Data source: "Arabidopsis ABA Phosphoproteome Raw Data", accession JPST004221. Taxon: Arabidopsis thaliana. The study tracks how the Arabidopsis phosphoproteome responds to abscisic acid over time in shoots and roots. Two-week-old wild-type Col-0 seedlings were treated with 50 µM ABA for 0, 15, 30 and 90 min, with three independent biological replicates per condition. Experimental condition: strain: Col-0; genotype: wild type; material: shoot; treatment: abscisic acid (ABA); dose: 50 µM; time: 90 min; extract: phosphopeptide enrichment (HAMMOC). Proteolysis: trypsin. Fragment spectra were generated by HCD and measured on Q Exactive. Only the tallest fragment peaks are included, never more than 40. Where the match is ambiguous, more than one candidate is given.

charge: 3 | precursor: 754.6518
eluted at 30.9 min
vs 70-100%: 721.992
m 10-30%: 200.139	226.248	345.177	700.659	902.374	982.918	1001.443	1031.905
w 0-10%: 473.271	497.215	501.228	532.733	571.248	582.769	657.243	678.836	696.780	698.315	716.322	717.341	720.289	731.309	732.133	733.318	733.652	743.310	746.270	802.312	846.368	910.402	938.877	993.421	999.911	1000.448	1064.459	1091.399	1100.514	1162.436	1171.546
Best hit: AKGEEEEEVVAM[+15.9949]EEDKS[+79.9663]EK (0.99)
Modifications: oxidation on M12 and phosphorylation on S17 | Calculated mass: 2260.9294 Da | Precursor error: +1.8 ppm | Share of listed intensity explained: 78% | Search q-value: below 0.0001 | Organism: Arabidopsis thaliana | Residues the ladder does not order: A1-K2, G3-E4, M12-D15, S17-K19
Explained peaks: [(200.139, "b2"), (345.177, "y3-H3PO4"), (473.271, "y4-H3PO4"), (497.215, "y8-H3PO4++"), (501.228, "b9++"), (532.733, "y9-H3PO4++"), (571.248, "y4"), (717.341, "y6-H3PO4"), (721.992, "parent-H3PO4+++"), (733.318, "parent-CH4SO+++"), (733.652, "parent-CH4SO+++ iso1"), (902.374, "b8"), (910.402, "b16++"), (938.877, "y15++"), (982.918, "y17-H3PO4++"), (993.421, "y8-H3PO4"), (999.911, "y17-CH4SO++"), (1001.443, "b9"), (1031.905, "y17++"), (1064.459, "y9-H3PO4"), (1091.399, "y8"), (1100.514, "b10"), (1162.436, "y9"), (1171.546, "b11")]